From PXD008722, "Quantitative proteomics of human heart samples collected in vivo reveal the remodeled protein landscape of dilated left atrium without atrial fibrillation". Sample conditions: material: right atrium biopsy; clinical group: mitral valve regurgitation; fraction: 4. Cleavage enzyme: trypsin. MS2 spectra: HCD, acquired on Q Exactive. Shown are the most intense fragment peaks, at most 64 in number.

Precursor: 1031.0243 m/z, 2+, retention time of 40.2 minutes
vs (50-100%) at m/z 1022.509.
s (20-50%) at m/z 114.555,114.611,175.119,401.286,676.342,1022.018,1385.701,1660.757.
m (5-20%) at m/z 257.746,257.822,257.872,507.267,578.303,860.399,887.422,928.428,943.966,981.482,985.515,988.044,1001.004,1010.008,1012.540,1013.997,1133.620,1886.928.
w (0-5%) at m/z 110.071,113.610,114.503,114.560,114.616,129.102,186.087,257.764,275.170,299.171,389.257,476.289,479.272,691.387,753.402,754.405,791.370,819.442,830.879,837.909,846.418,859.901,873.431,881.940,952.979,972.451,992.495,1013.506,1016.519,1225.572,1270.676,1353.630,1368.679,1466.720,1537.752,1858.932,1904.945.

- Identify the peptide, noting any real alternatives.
  NALAHALQSARHDC(cam)DLLR, probability 99%

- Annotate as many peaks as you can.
  - y1+, 175.12
- y3+, 401.29
- y5+, 676.34
- y6+, 791.37
- y7+, 928.43
- y14++, 846.42
- y15++, 881.94
- b2+, 186.09
- b3+, 299.17
- b5+, 507.27
- b6+, 578.30
- b7+, 691.39
- b8+, 819.44
- b11+, 1133.62
- b12+, 1270.68
- b13+, 1385.70
- b15+, 1660.76
- b15++, 830.88
- b16++, 887.42
- b17+, 1886.93
- b17++, 943.97
- y10-NH3+, 1225.57
- y11-NH3+, 1353.63
- y12-NH3+, 1466.72
- y13-NH3+, 1537.75
- y14-NH3++, 837.91
- y15-NH3++, 873.43
- y16-NH3+, 1858.93
- b13-NH3+, 1368.68
- a5+, 479.27
- p-H2O++, 1022.02
- p-NH3++, 1022.51
- imm. H, 110.07

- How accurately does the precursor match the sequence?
  Theory gives m/z 1031.0240; the error is then +0.3 ppm.

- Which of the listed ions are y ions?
  y1, y3, y5, y6, y7, y14 and y15.

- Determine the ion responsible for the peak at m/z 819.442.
  At m/z 819.442 the ion is b8+, which denotes the first 8 residues (NALAHALQ), charge 1+.